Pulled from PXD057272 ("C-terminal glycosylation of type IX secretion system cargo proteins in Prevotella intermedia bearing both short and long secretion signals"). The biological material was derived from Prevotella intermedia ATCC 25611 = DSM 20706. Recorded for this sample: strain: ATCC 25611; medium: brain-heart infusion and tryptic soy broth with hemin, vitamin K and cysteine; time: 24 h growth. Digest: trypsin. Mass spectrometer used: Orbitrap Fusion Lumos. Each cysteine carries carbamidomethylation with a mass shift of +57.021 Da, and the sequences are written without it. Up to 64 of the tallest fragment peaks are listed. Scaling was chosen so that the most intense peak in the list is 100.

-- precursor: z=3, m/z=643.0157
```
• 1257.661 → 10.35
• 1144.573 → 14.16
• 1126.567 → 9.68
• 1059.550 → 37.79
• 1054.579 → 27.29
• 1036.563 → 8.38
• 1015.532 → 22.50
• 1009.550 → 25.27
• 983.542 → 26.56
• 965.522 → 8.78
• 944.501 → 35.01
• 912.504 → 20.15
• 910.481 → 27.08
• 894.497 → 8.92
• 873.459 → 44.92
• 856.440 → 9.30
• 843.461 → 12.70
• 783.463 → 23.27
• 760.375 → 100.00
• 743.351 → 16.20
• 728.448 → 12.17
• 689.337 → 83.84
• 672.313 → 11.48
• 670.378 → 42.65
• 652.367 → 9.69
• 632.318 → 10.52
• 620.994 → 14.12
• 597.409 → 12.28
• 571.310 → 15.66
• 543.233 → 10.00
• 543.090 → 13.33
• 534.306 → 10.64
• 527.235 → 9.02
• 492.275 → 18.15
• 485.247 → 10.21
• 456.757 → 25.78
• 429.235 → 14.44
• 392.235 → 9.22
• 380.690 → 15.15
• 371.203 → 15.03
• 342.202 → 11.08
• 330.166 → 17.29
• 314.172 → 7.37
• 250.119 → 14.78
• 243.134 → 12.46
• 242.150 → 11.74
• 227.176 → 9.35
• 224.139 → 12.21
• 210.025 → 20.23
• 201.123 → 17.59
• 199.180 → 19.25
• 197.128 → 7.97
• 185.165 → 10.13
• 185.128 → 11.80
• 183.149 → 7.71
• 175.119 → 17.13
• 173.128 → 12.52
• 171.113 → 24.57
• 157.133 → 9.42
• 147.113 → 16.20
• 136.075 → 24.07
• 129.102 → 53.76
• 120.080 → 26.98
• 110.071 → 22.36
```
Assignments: {"y7": 760.375, "y6": 689.337, "y1-H2O": 129.102, "y8": 873.459, "b6": 670.378, "y9": 944.501, "b10": 1054.579, "imm. F": 120.080, "b9": 983.542, "b8^2+": 456.757, "b7": 783.463, "y10": 1015.532, "imm. H": 110.071, "b8": 912.504, "b9^2+": 492.275, "internal-SL": 201.123, "internal-SLE": 330.166, "y1": 147.113, "y7-NH3": 743.351, "b5": 571.310, "y7^2+": 380.690, "y3": 371.203, "internal-SLEV": 429.235, "y11": 1144.573, "internal-SL-CO": 173.128, "internal-LE": 243.134, "b2-H2O": 224.139, "internal-AL": 185.128, "b2": 242.150, "y6-NH3": 672.313, "internal-LEV": 342.202, "y5": 632.318, "y12": 1257.661, "y4": 485.247, "b6-H2O": 652.367, "y11-H2O": 1126.567, "internal-AL-CO": 157.133, "y8-NH3": 856.440, "b7^2+": 392.235, "b8-H2O": 894.497, "b10-H2O": 1036.563, "internal-IEA": 314.172}
ID: (+42.01)-AKSLEVIEAALAGFNHSK (more likely than not, 80%)